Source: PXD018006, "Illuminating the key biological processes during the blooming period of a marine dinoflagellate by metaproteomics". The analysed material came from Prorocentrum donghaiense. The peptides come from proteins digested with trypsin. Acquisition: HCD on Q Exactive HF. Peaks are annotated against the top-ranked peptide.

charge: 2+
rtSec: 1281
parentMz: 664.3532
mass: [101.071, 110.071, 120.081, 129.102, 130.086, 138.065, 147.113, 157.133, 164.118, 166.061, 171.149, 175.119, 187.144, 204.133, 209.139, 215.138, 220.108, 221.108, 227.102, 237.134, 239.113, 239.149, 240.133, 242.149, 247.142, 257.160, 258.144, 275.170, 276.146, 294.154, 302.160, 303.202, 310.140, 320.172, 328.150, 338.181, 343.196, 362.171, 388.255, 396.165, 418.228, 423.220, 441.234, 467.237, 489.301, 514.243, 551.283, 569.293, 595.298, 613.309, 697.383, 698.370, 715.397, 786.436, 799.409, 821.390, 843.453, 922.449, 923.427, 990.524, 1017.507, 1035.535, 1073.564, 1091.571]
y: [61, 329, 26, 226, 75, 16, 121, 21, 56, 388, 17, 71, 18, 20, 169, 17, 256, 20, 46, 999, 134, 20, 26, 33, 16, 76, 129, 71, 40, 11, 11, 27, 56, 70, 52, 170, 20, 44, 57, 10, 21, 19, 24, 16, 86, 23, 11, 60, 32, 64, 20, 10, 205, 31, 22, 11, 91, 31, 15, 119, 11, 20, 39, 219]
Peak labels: [(237.134, "b2"), (110.071, "imm H"), (129.102, "y1-18"), (1091.571, "y10"), (715.397, "y6"), (338.181, "b3"), (209.139, "a2"), (239.113, "internal-HT"), (258.144, "y2-17"), (147.113, "y1"), (990.524, "y9"), (843.453, "y8"), (489.301, "y4"), (257.160, "y2-18"), (130.086, "y1-17"), (275.170, "y2"), (320.172, "b3-18"), (613.309, "b6"), (101.071, "imm Q"), (569.293, "internal-PETLQ"), (388.255, "y3"), (310.140, "internal-PET-18"), (328.150, "internal-PET"), (227.102, "internal-PE"), (1073.564, "y10-18"), (242.149, "internal-LQ"), (595.298, "b6-18"), (786.436, "y7"), (922.449, "b9-18"), (120.081, "imm F"), (441.234, "internal-PETL"), (343.196, "internal-TLQ"), (697.383, "y6-18"), (187.144, "internal-TL-28"), (215.138, "internal-TL"), (467.237, "b4-18"), (821.390, "b8-18"), (698.370, "y6-17")]
Peptide candidates: {"VHTFGAPETLQK": 0.99}
Calculated monoisotopic mass: 1326.6932 Da
Precursor mass error: -1.0 ppm
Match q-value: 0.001
Observed mass: 1326.692 Da
Residues the ladder does not order: V1-H2, P7-E8